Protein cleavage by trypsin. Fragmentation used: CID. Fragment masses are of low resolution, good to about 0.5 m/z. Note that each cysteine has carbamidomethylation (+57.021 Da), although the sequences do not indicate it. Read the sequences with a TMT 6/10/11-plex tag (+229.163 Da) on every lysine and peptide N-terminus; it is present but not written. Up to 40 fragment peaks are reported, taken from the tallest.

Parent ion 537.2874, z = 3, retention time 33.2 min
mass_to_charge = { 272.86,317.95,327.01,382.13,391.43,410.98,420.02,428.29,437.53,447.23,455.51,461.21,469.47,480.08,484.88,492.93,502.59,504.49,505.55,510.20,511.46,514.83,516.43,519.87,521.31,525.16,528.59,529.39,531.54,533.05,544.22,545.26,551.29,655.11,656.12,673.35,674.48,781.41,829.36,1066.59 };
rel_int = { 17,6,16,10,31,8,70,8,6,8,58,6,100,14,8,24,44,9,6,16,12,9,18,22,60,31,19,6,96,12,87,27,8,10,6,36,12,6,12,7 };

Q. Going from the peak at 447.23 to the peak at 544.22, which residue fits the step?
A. The distance between the peaks is 96.99, which fits the residue mass of proline (P), 97.05.

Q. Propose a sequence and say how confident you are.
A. {"LHATEGVEPGSQR": "99%"}

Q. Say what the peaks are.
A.
  272.86 y5++
  327.01 b4++
  391.43 b5++
  420.02 b6++
  447.23 y4
  469.47 b7++
  480.08 y9++ or b2
  521.31 y10-H2O++
  531.54 parent-H2O+++
  544.22 y5
  545.26 y5 13C
  551.29 b3
  673.35 y6
  674.48 y6 13C
  781.41 b5
  829.36 y8
  1066.59 b8